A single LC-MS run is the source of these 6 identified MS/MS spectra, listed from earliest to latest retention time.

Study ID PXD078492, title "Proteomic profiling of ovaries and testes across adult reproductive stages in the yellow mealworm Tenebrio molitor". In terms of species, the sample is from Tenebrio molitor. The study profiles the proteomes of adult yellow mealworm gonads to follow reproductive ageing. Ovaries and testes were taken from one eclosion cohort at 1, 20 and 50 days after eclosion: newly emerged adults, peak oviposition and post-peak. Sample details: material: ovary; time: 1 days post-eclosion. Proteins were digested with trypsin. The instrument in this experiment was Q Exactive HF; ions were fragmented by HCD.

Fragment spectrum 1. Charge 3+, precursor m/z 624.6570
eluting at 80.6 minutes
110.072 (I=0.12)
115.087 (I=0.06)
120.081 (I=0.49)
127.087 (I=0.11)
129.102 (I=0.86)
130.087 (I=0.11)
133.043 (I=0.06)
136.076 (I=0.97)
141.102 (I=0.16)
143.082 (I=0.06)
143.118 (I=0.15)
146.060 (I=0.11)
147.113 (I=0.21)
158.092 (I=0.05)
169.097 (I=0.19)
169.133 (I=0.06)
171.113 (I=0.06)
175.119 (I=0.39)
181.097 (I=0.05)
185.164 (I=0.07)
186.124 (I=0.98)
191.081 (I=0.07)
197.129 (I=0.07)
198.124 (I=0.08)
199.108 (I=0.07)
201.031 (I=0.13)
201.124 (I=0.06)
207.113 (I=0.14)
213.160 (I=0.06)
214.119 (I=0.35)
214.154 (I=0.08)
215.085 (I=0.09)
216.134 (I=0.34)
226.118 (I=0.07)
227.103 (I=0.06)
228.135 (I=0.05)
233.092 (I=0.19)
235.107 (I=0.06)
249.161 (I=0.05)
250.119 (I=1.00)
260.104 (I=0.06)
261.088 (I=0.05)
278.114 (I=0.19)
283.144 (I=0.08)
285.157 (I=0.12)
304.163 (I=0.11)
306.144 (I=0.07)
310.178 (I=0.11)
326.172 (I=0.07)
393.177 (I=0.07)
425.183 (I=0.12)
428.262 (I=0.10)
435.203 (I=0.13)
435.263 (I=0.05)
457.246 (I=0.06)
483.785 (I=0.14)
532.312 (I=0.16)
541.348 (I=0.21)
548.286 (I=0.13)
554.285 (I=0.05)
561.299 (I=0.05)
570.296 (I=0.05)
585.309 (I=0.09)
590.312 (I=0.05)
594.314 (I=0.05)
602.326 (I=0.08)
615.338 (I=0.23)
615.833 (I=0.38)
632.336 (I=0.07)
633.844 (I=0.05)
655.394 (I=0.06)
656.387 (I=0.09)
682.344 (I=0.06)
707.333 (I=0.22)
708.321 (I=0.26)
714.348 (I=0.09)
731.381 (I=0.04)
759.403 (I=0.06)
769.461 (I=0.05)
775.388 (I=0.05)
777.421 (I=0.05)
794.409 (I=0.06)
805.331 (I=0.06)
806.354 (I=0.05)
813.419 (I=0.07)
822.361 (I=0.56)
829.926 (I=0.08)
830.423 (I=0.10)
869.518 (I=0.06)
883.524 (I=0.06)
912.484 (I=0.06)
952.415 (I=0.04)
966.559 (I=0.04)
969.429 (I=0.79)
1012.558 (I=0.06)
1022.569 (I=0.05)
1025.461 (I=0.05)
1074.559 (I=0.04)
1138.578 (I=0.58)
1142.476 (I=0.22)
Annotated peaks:
| m/z | ion |
|---|---|
| 147.113 | y1 +K |
| 310.178 | y2 +Y |
| 457.246 | y3 +F |
| 585.309 | y4 +Q |
| 714.348 | y5 +E |
| 813.419 | y6 +V |
| 912.484 | y7 +V |
| 1138.578 | y9 +PE |
| 633.844 | y10(2+) +K |
| 794.409 | y13(2+) +AYS |
| 829.926 | y14(2+) +A |
| 214.119 | b2 +NV |
| 285.157 | b3 +A |
| 129.102 | y1-H2O |
| 130.087 | y1-NH3 |
| 186.124 | a2 |
| 306.144 | int(AAY) |
| 326.172 | int(PEV) |
| 393.177 | int(AAYS) |
| 554.285 | int(PEVVE) |
| 682.344 | int(PEVVEQ) |
| 120.081 | imm. F |
| 136.076 | imm. Y |
| 830.423 | y14(2+) iso1 |
Call: NVAAYSKPEVVEQFYK
Reliability: 0.99
Also possible: none
Likely co-fragmented peptide: NYFNC(+57.02)LMER, 2+, precursor 623.77. Ions: y1 175.119, b2 278.114, y2 304.163, b3 425.183, y3 435.203, y4 548.286, y5 708.321, y6 822.361, y7 969.429

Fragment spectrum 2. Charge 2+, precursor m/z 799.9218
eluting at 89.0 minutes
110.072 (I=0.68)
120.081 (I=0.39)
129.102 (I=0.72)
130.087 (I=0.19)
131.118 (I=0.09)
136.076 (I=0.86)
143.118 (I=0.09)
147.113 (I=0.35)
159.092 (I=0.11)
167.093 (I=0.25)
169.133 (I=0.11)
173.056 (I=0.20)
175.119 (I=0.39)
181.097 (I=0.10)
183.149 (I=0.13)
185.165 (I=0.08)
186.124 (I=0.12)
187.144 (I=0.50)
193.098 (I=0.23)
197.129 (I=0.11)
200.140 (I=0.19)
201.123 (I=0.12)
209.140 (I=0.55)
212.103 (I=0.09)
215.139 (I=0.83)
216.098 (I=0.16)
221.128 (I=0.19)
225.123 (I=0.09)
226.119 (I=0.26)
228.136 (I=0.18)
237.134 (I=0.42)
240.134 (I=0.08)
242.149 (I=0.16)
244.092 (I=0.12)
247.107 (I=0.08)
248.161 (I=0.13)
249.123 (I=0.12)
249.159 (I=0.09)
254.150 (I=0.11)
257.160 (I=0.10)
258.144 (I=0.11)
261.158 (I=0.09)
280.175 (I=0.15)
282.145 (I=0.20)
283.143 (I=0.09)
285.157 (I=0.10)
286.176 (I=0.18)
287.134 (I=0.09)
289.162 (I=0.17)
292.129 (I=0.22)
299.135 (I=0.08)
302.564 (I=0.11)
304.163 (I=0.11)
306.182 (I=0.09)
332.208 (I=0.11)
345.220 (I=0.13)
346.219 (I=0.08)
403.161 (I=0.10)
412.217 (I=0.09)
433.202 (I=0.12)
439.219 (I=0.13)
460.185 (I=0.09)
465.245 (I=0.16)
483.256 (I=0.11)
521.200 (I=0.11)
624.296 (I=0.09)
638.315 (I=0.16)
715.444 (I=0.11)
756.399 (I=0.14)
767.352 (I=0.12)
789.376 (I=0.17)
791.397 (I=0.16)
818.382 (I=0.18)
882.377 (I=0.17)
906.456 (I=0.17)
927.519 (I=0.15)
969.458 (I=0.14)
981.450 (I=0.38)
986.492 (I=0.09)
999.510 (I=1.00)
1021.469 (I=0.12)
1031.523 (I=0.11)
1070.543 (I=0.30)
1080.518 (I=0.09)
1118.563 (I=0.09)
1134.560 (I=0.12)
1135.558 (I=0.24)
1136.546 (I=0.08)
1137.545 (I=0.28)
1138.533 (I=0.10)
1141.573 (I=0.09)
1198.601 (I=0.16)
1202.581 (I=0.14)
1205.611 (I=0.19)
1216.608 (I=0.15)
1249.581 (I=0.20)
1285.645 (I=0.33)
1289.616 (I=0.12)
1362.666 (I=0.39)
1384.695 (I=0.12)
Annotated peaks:
| m/z | ion |
|---|---|
| 175.119 | y1 +R |
| 304.163 | y2 +E |
| 433.202 | y3 +E |
| 789.376 | y7 |
| 999.510 | y9 +PL |
| 1070.543 | y10 +A |
| 1141.573 | y11 +A |
| 1198.601 | y12 +G |
| 1285.645 | y13 +S |
| 1384.695 | y14 +V |
| 215.139 | b2 +TL |
| 287.134 | y2-NH3 |
| 197.129 | b2-H2O |
| 187.144 | a2 |
| 791.397 | prec-NH3(2+) |
| 216.098 | int(SGA) |
| 240.134 | int(AAP) |
| 242.149 | int(LGA) |
Call: TLVSGAAPLGALDEER
Reliability: 0.99
Also possible: none
Likely co-fragmented peptide: HVLDIDIQFNDNR, 2+, precursor 799.90. Ions: b2 237.134, y2 289.162, b4 465.245, y8 1021.469, y9 1134.560, y10 1249.581, y11 1362.666

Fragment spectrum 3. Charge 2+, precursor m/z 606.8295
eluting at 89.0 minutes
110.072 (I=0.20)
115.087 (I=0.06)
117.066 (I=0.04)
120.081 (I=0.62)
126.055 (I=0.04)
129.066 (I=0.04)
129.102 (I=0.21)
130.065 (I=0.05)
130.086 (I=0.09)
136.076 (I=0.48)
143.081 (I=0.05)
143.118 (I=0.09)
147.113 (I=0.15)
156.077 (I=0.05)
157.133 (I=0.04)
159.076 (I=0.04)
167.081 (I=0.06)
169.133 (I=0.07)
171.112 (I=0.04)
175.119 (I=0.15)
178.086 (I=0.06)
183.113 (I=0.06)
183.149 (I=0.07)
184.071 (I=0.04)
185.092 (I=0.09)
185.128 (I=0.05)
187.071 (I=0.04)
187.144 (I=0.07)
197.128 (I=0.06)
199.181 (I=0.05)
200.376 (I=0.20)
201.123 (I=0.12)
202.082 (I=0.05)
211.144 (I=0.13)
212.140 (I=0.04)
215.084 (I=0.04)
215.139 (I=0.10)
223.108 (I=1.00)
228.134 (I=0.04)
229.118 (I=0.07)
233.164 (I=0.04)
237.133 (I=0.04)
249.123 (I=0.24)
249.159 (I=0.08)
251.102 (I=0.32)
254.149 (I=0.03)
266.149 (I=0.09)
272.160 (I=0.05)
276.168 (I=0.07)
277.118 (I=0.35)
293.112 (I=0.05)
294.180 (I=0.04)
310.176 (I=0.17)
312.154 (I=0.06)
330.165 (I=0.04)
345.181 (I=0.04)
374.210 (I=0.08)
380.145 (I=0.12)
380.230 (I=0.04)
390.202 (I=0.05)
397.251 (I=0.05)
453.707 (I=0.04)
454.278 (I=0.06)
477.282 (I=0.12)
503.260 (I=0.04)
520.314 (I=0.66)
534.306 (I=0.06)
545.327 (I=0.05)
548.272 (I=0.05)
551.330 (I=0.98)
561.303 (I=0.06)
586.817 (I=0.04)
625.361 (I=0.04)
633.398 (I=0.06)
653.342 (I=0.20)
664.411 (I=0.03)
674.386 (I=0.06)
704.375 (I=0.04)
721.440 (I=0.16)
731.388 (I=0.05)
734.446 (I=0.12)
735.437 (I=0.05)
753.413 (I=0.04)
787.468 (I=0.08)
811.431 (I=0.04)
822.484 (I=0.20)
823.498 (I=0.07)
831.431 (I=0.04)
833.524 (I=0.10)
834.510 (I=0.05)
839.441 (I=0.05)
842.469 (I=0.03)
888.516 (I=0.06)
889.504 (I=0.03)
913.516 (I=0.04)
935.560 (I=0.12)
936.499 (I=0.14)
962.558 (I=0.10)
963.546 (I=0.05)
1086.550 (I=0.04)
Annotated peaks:
| m/z | ion |
|---|---|
| 147.113 | y1 +K |
| 310.176 | y2 +Y |
| 520.314 | y4 +PL |
| 633.398 | y5 +I |
| 734.446 | y6 +T |
| 833.524 | y7 +V |
| 962.558 | y8 +E |
| 251.102 | b2 +SY |
| 380.145 | b3 +E |
| 129.102 | y1-H2O |
| 130.086 | y1-NH3 |
| 223.108 | a2 |
| 312.154 | int(EVT-H2O) |
| 330.165 | int(EVT) |
| 374.210 | int(PLY) |
| 136.076 | imm. Y |
Call: SYEVTIPLYK
Reliability: 0.99
Also possible: none

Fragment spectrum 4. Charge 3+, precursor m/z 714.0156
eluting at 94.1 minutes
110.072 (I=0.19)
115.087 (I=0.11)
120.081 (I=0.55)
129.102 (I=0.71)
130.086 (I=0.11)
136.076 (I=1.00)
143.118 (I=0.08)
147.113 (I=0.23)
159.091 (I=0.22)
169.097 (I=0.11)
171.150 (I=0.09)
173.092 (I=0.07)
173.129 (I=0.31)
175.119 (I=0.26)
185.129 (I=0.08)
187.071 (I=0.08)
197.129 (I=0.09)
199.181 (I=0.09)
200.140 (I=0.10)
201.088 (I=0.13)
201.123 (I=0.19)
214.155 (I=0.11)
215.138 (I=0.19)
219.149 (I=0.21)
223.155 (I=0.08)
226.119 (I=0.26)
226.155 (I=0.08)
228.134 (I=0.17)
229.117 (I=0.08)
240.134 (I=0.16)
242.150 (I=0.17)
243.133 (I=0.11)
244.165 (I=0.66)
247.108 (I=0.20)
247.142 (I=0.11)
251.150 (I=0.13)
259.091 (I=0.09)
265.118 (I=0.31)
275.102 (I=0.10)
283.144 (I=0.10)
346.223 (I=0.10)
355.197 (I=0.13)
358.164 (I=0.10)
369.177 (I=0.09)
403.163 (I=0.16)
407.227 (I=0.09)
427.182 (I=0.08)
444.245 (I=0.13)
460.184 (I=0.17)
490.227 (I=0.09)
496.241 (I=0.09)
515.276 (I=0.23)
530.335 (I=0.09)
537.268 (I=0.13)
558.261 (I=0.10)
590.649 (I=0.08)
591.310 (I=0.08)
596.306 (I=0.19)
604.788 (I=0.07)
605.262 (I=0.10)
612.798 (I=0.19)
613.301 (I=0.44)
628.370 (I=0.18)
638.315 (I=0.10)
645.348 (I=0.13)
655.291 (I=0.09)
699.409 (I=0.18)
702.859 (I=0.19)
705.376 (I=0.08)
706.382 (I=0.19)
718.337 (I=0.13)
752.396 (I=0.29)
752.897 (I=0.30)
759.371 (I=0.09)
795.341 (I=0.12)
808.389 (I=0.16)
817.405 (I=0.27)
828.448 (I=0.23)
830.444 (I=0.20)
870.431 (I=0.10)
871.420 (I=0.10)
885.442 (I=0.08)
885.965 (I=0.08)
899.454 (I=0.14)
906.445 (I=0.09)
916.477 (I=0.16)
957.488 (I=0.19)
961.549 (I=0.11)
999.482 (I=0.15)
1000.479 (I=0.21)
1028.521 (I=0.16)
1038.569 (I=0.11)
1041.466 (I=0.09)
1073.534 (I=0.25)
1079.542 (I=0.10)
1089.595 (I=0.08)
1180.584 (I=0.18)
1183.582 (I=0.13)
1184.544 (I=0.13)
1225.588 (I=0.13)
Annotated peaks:
| m/z | ion |
|---|---|
| 147.113 | y1 +K |
| 244.165 | y2 +P |
| 444.245 | y4 +AE |
| 515.276 | y5 +A |
| 628.370 | y6 +L |
| 699.409 | y7 +A |
| 828.448 | y8 +E |
| 957.488 | y9 +E |
| 1028.521 | y10 +A |
| 1041.466 | b9 |
| 129.102 | y1-H2O |
| 130.086 | y1-NH3 |
| 226.155 | y2-H2O |
| 355.197 | y3-H2O |
| 240.134 | b2-H2O |
| 369.177 | b3-H2O |
| 537.268 | b5-H2O |
| 795.341 | b7-H2O |
Call: EKEPAEELDAAEEALAAEPK
Reliability: 0.99
Also possible: none
Likely co-fragmented peptide: FVTYVVLDEADR, 2+, precursor 713.87. Ions: y1 175.119, b2 247.142, y4 490.227, y6 718.337, y7 817.405, y8 916.477, y9 1079.542, y10 1180.584

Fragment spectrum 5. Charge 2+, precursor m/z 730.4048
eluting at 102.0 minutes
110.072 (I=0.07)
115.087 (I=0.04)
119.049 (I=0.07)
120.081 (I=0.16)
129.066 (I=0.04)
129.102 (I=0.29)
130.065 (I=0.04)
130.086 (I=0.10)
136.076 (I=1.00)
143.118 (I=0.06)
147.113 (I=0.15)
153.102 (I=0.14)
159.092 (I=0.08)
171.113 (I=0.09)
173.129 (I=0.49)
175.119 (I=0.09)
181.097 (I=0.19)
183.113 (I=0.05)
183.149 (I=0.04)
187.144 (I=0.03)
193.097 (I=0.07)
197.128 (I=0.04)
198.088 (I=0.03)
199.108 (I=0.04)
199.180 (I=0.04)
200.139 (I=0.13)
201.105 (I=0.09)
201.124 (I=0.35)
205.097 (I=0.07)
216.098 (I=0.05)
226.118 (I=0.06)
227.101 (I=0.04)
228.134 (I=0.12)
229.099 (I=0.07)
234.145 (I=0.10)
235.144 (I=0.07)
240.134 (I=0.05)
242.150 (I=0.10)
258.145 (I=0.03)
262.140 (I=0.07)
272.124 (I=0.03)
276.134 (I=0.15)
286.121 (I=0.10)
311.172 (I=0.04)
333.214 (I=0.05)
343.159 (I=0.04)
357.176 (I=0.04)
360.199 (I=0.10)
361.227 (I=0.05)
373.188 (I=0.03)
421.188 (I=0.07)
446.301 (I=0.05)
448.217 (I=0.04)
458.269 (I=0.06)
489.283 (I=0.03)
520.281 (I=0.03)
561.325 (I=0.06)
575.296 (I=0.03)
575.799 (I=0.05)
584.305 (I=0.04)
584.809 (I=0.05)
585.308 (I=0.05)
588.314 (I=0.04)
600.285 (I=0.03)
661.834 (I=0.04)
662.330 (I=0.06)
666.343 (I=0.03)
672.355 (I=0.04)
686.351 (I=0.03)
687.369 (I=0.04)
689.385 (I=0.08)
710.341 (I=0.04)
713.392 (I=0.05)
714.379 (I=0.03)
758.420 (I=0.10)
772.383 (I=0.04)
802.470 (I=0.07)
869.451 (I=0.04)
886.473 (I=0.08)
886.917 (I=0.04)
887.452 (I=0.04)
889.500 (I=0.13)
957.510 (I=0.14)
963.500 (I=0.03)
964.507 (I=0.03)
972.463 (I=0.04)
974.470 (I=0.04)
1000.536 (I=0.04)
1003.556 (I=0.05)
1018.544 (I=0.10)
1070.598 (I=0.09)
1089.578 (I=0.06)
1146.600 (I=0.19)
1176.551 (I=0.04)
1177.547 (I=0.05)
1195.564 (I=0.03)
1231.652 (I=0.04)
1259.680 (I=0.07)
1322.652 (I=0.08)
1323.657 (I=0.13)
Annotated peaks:
| m/z | ion |
|---|---|
| 147.113 | y1 +K |
| 234.145 | y2 +S |
| 333.214 | y3 +V |
| 446.301 | y4 +L |
| 561.325 | y5 +D |
| 689.385 | y6 +Q |
| 802.470 | y7 +I |
| 889.500 | y8 +S |
| 1018.544 | y9 +E |
| 1089.578 | y10 +A |
| 1146.600 | y11 +G |
| 1259.680 | y12 +L |
| 201.124 | b2 +SI |
| 129.102 | y1-H2O |
| 130.086 | y1-NH3 |
| 672.355 | y6-NH3 |
| 1000.536 | y9-H2O |
| 183.113 | b2-H2O |
| 173.129 | a2 |
| 242.150 | int(LGA) |
| 357.176 | int(IQD) |
Call: SILGAESIQDLVSK
Reliability: 0.99
Also possible: none

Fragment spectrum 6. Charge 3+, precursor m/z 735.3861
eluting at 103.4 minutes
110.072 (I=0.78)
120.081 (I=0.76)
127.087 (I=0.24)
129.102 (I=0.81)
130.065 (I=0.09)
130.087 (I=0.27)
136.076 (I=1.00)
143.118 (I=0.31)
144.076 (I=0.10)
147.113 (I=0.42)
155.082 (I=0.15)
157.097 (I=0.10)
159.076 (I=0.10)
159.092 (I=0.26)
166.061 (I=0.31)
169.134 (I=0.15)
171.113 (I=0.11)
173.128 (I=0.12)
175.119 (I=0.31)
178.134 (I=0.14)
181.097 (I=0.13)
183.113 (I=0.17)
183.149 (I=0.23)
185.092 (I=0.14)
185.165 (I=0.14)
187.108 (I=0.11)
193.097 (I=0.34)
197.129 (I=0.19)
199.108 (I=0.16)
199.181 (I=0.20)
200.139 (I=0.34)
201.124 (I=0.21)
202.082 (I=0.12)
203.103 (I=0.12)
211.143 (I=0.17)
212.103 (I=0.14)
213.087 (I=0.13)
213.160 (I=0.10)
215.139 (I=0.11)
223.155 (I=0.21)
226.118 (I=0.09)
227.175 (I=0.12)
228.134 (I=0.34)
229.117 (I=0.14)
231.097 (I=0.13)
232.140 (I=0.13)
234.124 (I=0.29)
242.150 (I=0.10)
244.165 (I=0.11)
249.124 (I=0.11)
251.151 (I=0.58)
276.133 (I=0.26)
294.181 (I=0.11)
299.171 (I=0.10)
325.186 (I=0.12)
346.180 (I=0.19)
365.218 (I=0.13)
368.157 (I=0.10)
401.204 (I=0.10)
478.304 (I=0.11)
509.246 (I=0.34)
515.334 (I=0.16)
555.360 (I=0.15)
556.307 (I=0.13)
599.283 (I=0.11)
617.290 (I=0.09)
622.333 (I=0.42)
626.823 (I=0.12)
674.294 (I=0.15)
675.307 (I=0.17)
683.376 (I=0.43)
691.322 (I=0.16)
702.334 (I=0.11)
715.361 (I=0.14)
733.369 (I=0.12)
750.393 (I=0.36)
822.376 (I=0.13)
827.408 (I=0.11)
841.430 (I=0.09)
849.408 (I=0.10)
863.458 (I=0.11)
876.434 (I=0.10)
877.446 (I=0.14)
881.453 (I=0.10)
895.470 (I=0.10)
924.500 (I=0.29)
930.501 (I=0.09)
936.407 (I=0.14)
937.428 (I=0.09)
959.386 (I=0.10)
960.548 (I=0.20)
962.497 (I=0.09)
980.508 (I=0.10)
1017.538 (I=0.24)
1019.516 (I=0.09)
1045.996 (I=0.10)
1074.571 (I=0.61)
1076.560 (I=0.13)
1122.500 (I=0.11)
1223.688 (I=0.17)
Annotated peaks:
| m/z | ion |
|---|---|
| 175.119 | y1 +R |
| 232.140 | y2 +G |
| 346.180 | y3 +N |
| 509.246 | y4 +Y |
| 622.333 | y5 +I |
| 750.393 | y6 +Q |
| 1017.538 | y9 +GPL |
| 1074.571 | y10 +G |
| 617.290 | b6 |
| 733.369 | y6-NH3 |
| 599.283 | b6-H2O |
| 212.103 | int(GGP) |
| 228.134 | int(IGG) |
| 325.186 | int(IGGP) |
| 401.204 | int(IASE) |
| 136.076 | imm. Y |
Call: STQNSVIASEIGGPLQIYNGR
Reliability: 0.90
Also possible: none